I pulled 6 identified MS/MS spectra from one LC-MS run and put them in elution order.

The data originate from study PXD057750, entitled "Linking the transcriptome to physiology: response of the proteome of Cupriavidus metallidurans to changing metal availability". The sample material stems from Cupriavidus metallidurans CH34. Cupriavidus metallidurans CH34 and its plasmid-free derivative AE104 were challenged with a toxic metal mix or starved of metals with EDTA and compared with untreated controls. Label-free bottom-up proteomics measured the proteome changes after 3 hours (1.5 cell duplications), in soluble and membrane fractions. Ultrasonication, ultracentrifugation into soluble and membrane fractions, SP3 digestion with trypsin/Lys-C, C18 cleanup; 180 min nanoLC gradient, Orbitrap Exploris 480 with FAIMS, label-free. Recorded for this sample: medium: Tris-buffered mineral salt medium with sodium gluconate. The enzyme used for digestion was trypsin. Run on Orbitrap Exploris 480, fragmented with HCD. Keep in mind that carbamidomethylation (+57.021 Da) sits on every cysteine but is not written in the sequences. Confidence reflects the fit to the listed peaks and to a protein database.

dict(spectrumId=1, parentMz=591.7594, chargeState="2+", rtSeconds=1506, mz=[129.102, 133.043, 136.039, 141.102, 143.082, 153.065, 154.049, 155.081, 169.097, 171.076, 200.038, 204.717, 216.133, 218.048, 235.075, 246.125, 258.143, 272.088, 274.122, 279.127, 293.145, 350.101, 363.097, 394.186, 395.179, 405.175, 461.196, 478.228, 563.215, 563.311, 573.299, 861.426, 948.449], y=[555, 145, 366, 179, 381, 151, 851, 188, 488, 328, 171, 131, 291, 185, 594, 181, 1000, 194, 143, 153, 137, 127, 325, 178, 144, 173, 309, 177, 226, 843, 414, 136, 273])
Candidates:
* SM[Oxidation]SDCLSKPAA, 90%
Assigned peaks:
y3	258.143
b2	235.075
y2-18	143.082
b2-64	171.076
y9	948.449
C(cam) immonium	133.043
y8	861.426

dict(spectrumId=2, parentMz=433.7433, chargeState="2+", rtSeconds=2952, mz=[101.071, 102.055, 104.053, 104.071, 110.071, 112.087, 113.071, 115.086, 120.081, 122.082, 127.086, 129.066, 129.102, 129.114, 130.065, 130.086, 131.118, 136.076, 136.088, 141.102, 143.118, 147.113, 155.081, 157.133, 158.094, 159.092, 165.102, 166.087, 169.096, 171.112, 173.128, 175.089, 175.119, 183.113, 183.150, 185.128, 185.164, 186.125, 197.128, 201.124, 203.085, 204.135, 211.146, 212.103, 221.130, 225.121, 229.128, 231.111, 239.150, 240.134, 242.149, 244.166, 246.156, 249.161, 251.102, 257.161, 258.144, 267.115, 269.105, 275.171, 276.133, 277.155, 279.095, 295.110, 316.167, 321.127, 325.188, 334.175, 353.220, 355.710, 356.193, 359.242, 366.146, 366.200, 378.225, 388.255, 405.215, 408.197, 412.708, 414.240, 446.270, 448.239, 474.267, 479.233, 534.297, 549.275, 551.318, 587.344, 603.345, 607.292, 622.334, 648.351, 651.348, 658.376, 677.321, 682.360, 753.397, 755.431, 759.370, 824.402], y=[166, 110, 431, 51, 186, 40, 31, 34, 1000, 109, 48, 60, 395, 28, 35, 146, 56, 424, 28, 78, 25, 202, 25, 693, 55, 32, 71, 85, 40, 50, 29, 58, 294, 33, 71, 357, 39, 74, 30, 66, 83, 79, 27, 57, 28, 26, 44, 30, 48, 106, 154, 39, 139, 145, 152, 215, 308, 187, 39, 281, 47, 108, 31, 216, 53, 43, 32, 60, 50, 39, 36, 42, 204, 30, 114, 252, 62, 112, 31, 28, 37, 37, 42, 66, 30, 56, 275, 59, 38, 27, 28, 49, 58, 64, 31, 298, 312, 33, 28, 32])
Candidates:
* LAMYLQK, 99%
Assigned peaks:
a2	157.133
M immonium	104.053
Y immonium	136.076
y1-18	129.102
b2	185.128
y6	753.397
y2-17	258.144
y5	682.360
y2	275.171
y4	551.318
y3	388.255
y2-18	257.161
internal AMY	366.146
y1	147.113
Q immonium	101.071
y1-17	130.086
internal MYL	408.197
b4	479.233
internal YLQ	405.215
b3	316.167
y4-17	534.297

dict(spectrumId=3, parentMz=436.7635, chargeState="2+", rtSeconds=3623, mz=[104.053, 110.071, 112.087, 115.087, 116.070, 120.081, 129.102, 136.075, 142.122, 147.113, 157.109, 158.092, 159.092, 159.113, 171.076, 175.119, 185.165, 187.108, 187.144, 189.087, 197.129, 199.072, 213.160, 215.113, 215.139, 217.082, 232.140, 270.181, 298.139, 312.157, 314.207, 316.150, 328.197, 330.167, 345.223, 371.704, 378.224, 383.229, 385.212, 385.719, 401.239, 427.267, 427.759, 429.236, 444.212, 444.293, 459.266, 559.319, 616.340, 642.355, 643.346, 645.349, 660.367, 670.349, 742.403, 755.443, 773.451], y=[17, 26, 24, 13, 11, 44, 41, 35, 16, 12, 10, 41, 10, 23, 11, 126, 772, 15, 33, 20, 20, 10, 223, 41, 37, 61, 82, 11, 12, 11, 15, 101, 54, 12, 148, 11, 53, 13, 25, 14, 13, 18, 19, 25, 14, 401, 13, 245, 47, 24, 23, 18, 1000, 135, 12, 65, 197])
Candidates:
* VLTDVLGR, 99%
Assigned peaks:
y6	660.367
a2	185.165
y4	444.293
y5	559.319
b2	213.160
y7	773.451
y3	345.223
y1	175.119
internal TDV	316.150
y2	232.140
y7-18	755.443
internal TD	217.082
y3-17	328.197
y7-18^2	378.224
y2-17	215.113
y1-17	158.092
internal LT	215.139
internal LT-28	187.144
b4	429.236
y6-18	642.355
R-17 immonium	112.087
y6-17	643.346
internal LT-18	197.129
internal TD-28	189.087
precursor-18^2	427.759
y4-17	427.267
b3	314.207
a4	401.239
internal TDV-18	298.139
internal LTD	330.167
internal LTD-18	312.157
internal VLG	270.181
y1-18	157.109
internal TD-18	199.072

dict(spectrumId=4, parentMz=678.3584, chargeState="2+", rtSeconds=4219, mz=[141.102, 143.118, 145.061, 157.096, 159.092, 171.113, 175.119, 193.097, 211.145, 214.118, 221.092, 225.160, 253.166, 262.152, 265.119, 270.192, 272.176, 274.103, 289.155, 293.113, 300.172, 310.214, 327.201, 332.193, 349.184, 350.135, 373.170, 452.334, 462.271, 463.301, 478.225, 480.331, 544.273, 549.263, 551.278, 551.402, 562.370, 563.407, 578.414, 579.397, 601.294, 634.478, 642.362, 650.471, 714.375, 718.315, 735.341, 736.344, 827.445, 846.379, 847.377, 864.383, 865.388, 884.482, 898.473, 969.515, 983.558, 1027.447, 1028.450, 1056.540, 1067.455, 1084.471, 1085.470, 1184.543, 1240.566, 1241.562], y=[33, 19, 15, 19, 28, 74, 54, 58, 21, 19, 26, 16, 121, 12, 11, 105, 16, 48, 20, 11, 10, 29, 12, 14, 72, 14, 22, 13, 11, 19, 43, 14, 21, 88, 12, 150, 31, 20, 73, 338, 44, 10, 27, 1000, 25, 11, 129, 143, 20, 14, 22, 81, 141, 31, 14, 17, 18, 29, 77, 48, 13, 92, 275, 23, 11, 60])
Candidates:
* IWSAANAPAALDR, 90%
Assigned peaks:
y1	175.119
y11	1056.540
W immonium	159.092
y6	642.362
y8	827.445
y10	969.515
a2	272.176
y9	898.473
b2	300.172
Likely also present: LGVGYEWAESSR, charge 2, m/z 677.33; its peaks: b2 171.113, y2 262.152, b4 327.201, y3 349.184, y4 478.225, y5 549.263, y6 735.341, y7 864.383, y8 1027.447, y9 1084.471, y11 1240.566

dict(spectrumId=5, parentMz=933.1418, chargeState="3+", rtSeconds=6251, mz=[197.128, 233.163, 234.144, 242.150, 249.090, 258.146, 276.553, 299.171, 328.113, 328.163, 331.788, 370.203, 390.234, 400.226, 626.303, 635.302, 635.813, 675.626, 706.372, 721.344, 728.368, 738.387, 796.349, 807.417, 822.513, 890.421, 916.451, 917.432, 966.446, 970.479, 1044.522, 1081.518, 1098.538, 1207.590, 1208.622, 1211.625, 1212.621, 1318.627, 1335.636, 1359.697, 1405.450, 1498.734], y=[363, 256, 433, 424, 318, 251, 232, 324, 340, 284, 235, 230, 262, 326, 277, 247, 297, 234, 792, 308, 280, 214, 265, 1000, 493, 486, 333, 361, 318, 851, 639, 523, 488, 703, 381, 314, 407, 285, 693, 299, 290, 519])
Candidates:
* MTLKPVNTGPDDVAFLQYTGGTTGVSK, 90%
Assigned peaks:
y9	807.417
y10	970.479
y8	706.372
y11-17	1081.518
y11	1098.538
y2	234.144
y12 M+1	1212.621
internal PDD	328.113
y12	1211.625
b3-18	328.163
b12-18^2	626.303
y4	390.234
b12^2	635.302

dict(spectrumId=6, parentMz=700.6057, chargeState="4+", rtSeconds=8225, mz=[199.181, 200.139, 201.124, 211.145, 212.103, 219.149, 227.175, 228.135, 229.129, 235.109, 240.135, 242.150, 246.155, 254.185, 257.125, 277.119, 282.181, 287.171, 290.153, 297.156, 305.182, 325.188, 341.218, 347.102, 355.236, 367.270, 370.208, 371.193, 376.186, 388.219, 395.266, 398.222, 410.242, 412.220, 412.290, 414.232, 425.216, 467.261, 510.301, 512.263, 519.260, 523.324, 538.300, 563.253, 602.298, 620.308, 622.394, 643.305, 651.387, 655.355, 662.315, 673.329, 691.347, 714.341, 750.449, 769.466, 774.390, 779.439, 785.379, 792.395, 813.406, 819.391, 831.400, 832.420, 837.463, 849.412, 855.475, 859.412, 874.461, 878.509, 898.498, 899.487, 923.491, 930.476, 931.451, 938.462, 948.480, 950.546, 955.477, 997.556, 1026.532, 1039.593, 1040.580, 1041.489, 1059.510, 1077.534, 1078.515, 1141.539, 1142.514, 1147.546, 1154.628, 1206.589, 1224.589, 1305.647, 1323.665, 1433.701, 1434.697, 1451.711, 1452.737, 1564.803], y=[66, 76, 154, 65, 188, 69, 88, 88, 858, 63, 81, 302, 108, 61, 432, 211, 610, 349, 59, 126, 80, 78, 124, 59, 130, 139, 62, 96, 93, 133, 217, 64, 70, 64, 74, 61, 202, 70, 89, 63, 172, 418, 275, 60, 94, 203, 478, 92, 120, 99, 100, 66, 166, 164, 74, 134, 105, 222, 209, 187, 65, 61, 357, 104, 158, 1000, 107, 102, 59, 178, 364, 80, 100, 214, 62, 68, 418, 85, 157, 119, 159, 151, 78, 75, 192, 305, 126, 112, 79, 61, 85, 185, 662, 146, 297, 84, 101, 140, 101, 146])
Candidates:
* FLHLSGISLAISTSACDAGLAAMEHAR, 90%
Assigned peaks:
y2-17	229.129
y7	785.379
y6	714.341
y10	1026.532
b8-18	837.463
y9	955.477
b10	1039.593
y11	1141.539
y2	246.155
b8	855.475
b6	655.355
y5	643.305
b9-18	950.546
b7-18	750.449
y9-17	938.462
b3	398.222
y4	512.263